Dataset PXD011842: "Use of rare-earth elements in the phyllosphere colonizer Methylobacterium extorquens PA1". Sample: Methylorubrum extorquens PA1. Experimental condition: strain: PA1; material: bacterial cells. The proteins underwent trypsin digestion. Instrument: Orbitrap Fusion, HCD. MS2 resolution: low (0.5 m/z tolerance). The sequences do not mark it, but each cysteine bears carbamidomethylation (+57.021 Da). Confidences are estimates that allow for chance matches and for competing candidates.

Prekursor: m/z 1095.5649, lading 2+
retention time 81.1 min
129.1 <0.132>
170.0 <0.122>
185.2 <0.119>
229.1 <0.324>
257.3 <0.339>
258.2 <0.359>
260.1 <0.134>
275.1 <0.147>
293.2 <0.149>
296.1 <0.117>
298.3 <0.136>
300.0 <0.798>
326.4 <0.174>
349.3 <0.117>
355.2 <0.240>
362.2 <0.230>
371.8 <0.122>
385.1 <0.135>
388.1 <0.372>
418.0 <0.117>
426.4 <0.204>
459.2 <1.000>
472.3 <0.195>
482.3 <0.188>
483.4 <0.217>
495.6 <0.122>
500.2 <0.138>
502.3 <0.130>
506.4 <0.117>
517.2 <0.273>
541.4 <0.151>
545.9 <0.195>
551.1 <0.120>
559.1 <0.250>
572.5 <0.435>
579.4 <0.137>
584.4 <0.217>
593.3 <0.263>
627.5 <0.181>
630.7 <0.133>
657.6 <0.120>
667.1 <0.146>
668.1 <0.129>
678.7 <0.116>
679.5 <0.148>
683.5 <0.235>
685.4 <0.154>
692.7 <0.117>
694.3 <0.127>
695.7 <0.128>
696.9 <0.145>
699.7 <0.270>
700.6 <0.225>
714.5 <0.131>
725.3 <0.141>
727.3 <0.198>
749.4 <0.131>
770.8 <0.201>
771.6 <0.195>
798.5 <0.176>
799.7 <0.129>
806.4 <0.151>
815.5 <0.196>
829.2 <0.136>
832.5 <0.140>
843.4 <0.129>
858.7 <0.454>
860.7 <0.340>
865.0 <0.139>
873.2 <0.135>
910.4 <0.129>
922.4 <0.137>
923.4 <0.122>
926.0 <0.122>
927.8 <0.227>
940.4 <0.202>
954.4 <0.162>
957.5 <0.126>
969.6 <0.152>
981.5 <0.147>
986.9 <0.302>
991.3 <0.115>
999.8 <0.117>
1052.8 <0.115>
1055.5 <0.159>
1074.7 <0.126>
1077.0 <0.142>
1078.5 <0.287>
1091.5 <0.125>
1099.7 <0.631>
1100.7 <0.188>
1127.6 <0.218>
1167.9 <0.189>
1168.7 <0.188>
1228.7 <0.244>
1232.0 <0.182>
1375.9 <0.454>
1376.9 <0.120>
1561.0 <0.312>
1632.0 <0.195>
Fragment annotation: {"y2 +QK": 275.1, "y3 +L": 388.1, "y4 +A": 459.2, "y5 +I": 572.5, "y8 +SAQ": 858.7, "y9 +Q": 986.9, "y10 +I": 1099.7, "y11 +E": 1228.7, "y12 +F": 1375.9, "y14 +NA": 1561.0, "y15 +A": 1632.0, "b2 +LD": 229.1, "b3 +A": 300.0, "b8": 815.5, "b10 +FE": 1091.5, "y1-H2O": 129.1, "y2-H2O": 257.3, "y2-NH3": 258.2, "y6-NH3": 683.5, "y9-NH3": 969.6, "b5-H2O": 541.4, "b7-NH3": 727.3, "b8-NH3": 798.5, "y10 isotope": 1100.7, "y12 isotope": 1376.9}
Putative peptide: LDAMQANAFEIQSAQIALQK
Estimated confidence: very high
Formula: C95H156N26O31S
Calculated mass: 2189.1151 Da
Precursor mass error: +0.1 ppm
Intensity explained: 40%
Backbone bonds with an ion: 13 of 19
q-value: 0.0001
Precursor neutral mass: 2189.115 Da
Order not fixed by the main ion series: L1-D2, M4-Q5, N7-A8, S13-Q15, Q19-K20